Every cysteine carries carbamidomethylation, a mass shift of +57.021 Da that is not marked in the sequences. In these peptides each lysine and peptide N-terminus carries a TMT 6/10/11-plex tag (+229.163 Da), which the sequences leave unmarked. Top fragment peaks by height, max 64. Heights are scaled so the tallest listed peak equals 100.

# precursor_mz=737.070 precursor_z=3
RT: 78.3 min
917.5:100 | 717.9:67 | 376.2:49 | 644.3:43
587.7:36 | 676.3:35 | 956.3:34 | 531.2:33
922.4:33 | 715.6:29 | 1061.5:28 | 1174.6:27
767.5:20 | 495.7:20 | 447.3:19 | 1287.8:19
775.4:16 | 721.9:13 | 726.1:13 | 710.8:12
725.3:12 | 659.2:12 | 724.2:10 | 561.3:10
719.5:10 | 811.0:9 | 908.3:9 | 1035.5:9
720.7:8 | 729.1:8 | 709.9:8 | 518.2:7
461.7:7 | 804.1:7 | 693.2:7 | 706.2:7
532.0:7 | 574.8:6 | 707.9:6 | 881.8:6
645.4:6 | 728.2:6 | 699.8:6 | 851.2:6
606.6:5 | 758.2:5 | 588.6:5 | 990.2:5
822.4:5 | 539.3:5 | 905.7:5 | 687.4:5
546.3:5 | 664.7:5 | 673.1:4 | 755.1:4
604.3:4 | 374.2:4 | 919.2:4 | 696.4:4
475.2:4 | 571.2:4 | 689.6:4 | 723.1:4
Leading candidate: IAEGFGDAALIM(ox)VDNAK
Assignment confidence: confident
Elemental formula: C92[13C]8H163N21[15N]2O30S | Calculated monoisotopic mass: 2208.1866 Da | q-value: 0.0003 | Neutral mass: 2208.188 Da | Residues the ladder does not order: I1-A8
Explained peaks: b16++ at 917.5, b12++ at 717.9, y1 at 376.2, b11++ at 644.3, b10++ at 587.7, y4 at 676.3, b9++ at 531.2, y6 at 922.4, b9 at 1061.5, b10 at 1174.6, b13++ at 767.5, b8++ at 495.7, y2 at 447.3, y5 at 775.4, y3 at 561.3, b16-H2O++ at 908.3, y7 at 1035.5, y7++ at 518.2, y6++ at 461.7, y8++ at 574.8

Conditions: Sampled organism(s): Mus musculus. Experimental condition: material: liver; strain: Collaborative Cross inbred strains (mixed); mixed: 10 Collaborative Cross mice of both sexes plus pooled reference channel. Digested with trypsin. Acquisition details: instrument Orbitrap Fusion Lumos, fragmentation CID. Fragment masses are of low resolution, good to about 0.5 m/z.